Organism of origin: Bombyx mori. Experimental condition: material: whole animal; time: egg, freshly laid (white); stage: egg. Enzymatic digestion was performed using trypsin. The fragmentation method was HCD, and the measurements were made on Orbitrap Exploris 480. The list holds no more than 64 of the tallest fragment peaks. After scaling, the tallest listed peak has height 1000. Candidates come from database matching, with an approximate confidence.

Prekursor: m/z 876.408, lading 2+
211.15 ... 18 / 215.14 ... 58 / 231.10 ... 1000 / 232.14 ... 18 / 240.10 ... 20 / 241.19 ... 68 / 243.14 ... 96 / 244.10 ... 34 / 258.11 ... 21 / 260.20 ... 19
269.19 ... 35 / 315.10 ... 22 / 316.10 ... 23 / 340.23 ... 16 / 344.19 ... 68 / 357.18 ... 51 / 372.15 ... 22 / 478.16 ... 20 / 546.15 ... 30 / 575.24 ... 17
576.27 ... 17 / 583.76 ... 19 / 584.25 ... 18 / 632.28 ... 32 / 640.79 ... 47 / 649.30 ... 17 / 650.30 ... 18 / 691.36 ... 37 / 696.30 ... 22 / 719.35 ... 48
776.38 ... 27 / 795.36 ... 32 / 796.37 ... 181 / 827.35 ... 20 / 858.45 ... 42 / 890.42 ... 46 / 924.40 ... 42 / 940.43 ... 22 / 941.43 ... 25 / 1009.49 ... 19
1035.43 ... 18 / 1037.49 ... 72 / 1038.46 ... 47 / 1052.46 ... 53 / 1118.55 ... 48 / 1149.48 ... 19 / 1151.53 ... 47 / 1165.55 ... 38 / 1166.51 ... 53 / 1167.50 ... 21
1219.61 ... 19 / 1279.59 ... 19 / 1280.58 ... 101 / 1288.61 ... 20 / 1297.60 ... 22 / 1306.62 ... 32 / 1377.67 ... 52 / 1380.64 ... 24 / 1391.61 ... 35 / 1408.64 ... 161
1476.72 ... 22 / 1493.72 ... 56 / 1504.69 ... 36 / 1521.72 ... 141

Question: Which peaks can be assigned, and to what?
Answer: 231.10: y_2 | 344.19: y_3 | 243.14: b_2 | 357.18: b_3 | 719.35: b_6 | 776.38: b_7 | 890.42: b_8 | 1037.49: b_9 | 1151.53: b_10 | 576.27: b_10++ | 1280.58: b_11 | 640.79: b_11++ | 1408.64: b_12 | 1521.72: b_13 | 632.28: b_11-NH3++ | 1391.61: b_12-NH3 | 696.30: b_12-NH3++ | 1504.69: b_13-NH3 | 215.14: a_2 | 691.36: a_6 | 1009.49: a_9 | 1380.64: a_12 | 1493.72: a_13 | 211.15: internal LP | 240.10: internal EQ-H2O | 244.10: internal EN | 258.11: internal EQ | 372.15: internal NEQ

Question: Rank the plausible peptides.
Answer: LENPQHGNFNEQLPD
How sure: confident

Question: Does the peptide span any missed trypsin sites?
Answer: Count: 0.